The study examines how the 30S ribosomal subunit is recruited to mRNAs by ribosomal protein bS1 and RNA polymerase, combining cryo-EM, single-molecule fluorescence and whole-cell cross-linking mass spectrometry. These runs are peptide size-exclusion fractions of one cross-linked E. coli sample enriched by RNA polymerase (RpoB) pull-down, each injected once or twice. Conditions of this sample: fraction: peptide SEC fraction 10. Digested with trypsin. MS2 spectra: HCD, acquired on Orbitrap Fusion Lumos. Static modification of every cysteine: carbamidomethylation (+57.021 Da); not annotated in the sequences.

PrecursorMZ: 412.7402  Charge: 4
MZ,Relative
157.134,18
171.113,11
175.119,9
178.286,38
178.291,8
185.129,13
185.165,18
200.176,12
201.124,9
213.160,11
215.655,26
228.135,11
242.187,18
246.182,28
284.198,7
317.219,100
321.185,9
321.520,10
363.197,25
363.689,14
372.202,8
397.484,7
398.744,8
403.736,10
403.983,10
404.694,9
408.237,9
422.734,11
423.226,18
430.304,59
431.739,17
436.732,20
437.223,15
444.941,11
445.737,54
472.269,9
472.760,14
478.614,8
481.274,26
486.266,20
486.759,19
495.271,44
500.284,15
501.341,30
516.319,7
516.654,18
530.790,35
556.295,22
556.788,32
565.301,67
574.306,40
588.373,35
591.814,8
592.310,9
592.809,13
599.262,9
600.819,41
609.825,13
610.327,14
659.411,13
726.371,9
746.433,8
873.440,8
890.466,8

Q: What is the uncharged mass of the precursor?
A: 1646.932 Da, found by subtracting 1.00728 from the m/z and multiplying the difference by 4.

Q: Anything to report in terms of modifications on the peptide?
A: No modification to report.

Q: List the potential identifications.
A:
1. QVLHHQFVASALAVK (99%)

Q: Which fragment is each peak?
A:
mz,ion
157.134,AL-CO internal
171.113,VA internal
185.129,AL internal
185.165,VL-CO internal
213.160,VL internal
215.655,y_4²⁺
228.135,b_2
246.182,y_2
284.198,LAV internal
317.219,y_3
363.197,b_6-H2O²⁺
363.689,b_6-NH3²⁺
372.202,b_6²⁺
408.237,parent-H2O⁴⁺
430.304,y_4
436.732,b_7-H2O²⁺
437.223,b_7-NH3²⁺
445.737,b_7²⁺
486.266,b_8-H2O²⁺
486.759,b_8-NH3²⁺
495.271,b_8²⁺
501.341,y_5
530.790,b_9²⁺
565.301,b_10-H2O²⁺
574.306,b_10²⁺
588.373,y_6
600.819,b_11-H2O²⁺
609.825,b_11²⁺
610.327,b_11²⁺ iso1
659.411,y_7
726.371,b_6-NH3
873.440,b_7-NH3
890.466,b_7

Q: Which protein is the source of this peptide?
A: 6-phospho-beta-glucosidase BglA (bglA, Q46829), residues 213 to 227.

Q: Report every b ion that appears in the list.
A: b2, b6, b7, b8, b9, b10 and b11.

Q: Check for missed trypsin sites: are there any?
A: It has none.

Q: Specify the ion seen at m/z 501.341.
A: That peak, m/z 501.341, is y_5: the last 5 residues (ALAVK), charge 1+.